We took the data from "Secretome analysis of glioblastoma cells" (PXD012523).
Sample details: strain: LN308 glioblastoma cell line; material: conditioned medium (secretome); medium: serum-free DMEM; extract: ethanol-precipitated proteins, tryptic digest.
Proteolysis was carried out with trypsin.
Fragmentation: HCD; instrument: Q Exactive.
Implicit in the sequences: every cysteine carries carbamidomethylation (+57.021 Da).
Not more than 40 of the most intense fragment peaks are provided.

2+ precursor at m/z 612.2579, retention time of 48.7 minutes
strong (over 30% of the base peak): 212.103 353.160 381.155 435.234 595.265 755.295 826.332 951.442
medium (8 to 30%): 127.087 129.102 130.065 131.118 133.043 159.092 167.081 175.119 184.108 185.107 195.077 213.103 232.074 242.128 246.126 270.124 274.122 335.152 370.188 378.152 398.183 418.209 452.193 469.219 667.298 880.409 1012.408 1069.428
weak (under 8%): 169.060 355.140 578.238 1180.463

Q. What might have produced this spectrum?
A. [Delta:H(2)C(2)]-QGWACCPYR (0.90)

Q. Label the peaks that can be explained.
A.
- y6+, 826.33
- y5+, 755.30
- y4+, 595.27
- y3+, 435.23
- b2+, 212.10
- b3-NH3+, 381.16
- imm(W), 159.09
- y1+, 175.12
- a3+, 370.19
- y7+, 1012.41
- a2+, 184.11
- b3+, 398.18
- y3-NH3+, 418.21
- b4-NH3+, 452.19
- a1+, 127.09
- imm(C(cam)), 133.04
- y8+, 1069.43
- b2-NH3+, 195.08
- internal AC, 232.07
- y5++, 378.15
- b4+, 469.22
- y4-NH3+, 578.24

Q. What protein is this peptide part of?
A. Progranulin (GRN, P28799), residues 539 to 547.